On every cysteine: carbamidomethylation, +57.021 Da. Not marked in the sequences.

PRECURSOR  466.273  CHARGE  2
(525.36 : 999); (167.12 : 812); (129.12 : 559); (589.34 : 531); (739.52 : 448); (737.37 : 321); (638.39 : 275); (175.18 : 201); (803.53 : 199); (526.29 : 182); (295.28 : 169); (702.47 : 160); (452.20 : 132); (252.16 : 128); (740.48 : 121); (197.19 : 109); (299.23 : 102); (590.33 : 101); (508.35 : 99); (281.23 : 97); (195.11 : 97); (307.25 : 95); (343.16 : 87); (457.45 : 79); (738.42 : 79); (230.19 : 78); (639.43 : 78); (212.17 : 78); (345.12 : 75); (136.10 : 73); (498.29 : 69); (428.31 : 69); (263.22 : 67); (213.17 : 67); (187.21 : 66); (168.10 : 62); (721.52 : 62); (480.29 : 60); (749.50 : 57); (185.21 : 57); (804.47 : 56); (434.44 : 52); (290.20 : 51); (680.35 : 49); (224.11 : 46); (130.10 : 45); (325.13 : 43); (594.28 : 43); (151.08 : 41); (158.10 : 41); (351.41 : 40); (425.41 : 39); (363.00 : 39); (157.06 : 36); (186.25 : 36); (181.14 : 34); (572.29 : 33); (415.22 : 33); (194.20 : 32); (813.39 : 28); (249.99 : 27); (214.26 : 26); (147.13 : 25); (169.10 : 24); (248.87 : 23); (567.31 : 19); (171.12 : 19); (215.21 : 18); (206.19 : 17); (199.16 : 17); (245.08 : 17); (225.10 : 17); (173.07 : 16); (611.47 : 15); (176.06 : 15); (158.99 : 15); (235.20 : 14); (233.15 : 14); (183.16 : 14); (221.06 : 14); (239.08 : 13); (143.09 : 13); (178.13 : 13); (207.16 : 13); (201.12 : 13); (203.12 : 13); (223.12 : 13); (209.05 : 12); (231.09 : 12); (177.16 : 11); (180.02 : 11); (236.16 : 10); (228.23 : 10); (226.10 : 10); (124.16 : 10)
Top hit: KTIPM[+15.9949]AVR [99%]
Mods: oxidation on M5
Molecular formula: C40H74N12O11S
Theoretical neutral mass: 930.5321 Da
Explained intensity: 25%
Bonds covered: 4 of 7
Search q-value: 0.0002
Protein match: Luciferase-like oxidoreductase (MSMEI_3535, I7FMR4)
Observed mass: 930.531 Da
Peak annotations: 158.10: y1-NH3, 175.18: y1, 212.17: b2-H2O, 230.19: b2, 295.28: y5^2, 343.16: b3, 572.29: y5-NH3, 589.34: y5, 590.33: y5+i, 702.47: y6, 739.52: b7-H2O, 803.53: y7, 804.47: y7+i

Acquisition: Sample origin: Mycolicibacterium smegmatis. Recorded for this sample: material: whole cells; medium: Middlebrook 7H9; time: mid-exponential phase (OD600 0.8); genotype: nagA deletion mutant. Digestion: trypsin. For these measurements the instrument was Orbitrap Fusion. MS2 resolution: low (0.5 m/z tolerance).